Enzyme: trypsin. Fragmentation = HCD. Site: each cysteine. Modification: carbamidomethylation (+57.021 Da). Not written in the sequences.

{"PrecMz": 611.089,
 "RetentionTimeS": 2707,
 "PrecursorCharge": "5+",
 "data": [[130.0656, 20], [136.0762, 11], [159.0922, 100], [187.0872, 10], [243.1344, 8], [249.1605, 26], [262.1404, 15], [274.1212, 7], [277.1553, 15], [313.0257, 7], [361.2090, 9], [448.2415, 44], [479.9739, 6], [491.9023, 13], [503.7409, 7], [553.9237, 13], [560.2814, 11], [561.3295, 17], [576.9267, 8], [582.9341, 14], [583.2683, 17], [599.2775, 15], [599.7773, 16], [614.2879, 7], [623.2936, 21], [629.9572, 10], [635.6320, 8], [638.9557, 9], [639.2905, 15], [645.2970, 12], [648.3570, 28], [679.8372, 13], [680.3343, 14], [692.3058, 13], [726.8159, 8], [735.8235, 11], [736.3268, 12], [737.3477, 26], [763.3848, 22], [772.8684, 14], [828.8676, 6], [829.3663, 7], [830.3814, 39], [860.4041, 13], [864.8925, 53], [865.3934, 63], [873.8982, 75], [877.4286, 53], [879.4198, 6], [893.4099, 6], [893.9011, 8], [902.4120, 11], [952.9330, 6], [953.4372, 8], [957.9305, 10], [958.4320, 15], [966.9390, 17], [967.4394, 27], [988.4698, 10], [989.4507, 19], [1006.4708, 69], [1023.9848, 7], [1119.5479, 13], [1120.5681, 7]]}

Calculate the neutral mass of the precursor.
The value is 3050.409 Da, the product of (m/z − 1.00728) and 5.

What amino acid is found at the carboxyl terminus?
K = lysine.

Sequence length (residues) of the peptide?
The peptide is 27 residues long.

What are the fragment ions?
262.1404 y_2 +DK; 361.2090 y_3 +V; 448.2415 y_4 +S; 561.3295 y_5 +L; 648.3570 y_6 +S; 763.3848 y_7 +D; 877.4286 y_8 +N; 1006.4708 y_9 +E; 503.7409 y_9 2+; 1119.5479 y_10 +I; 560.2814 y_10 2+; 893.4099 y_24 3+; 277.1553 b_2 +YL; 623.2936 b_11 2+; 679.8372 b_12 2+ +L; 737.3477 b_13 2+ +D; 491.9023 b_13 3+; 772.8684 b_14 2+ +A; 830.3814 b_15 2+ +D; 553.9237 b_15 3+; 873.8982 b_16 2+ +S; 582.9341 b_16 3+; 966.9390 b_17 2+ +W; 860.4041 y_8-NH3; 988.4698 y_9-H2O; 989.4507 y_9-NH3; 614.2879 b_11-H2O 2+; 864.8925 b_16-H2O 2+; 957.9305 b_17-H2O 2+; 958.4320 b_17-NH3 2+; 249.1605 a_2; 243.1344 internal-IE; 274.1212 internal-SW; 136.0762 immonium Y; 159.0922 immonium W; 583.2683 b_16 3+ 13C; 680.3343 b_12 2+ 13C; 865.3934 b_16-H2O 2+ 13C; 967.4394 b_17 2+ 13C

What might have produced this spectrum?
1) YLPHHSAHSSQLDADSWIENDSLSVDK [99%]

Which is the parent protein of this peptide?
Trafficking protein particle complex subunit 10 (TRAPPC10, P48553), residues 1167 to 1193.